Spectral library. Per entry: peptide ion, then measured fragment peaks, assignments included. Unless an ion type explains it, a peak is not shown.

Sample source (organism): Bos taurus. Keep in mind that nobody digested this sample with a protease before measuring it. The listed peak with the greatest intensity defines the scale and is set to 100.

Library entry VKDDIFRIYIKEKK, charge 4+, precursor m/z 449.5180
129.102,53 [y1-18]
130.086,3 [y1-17]
136.075,4 [imm(Y)]
147.112,4 [y1]
275.207,5 [y2]
386.239,3 [y3-18]
404.249,3 [y3]
458.222,3 [b4]
532.345,5 [y4]
874.472,3 [b7]
1224.741,17 [y9]
1337.829,22 [y10]
1452.857,11 [y11]
1549.866,35 [y12-18]
1567.878,89 [y12]
1678.954,64 [y13-17]
1695.972,100 [y13]
1795.044,83 [p]
Confidence: 0.99

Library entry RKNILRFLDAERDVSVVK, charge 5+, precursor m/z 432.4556
120.081,3 [imm(F)]
129.102,15 [y1-18]
130.086,11 [y1-17]
147.112,15 [y1]
246.180,6 [y2]
285.202,3 [b2]
382.217,13 [b3-17]
399.246,4 [b3]
1002.556,8 [y9]
1117.587,12 [y10]
1156.693,10 [b9]
1610.877,13 [b13-17]
1627.893,29 [b13]
1646.914,43 [y14]
1726.964,21 [b14]
1760.003,17 [y15]
1785.997,13 [a15]
1796.985,25 [b15-17]
1813.997,84 [b15]
1885.070,63 [a16]
1913.063,44 [b16]
2158.234,100 [p]
Confidence: 0.99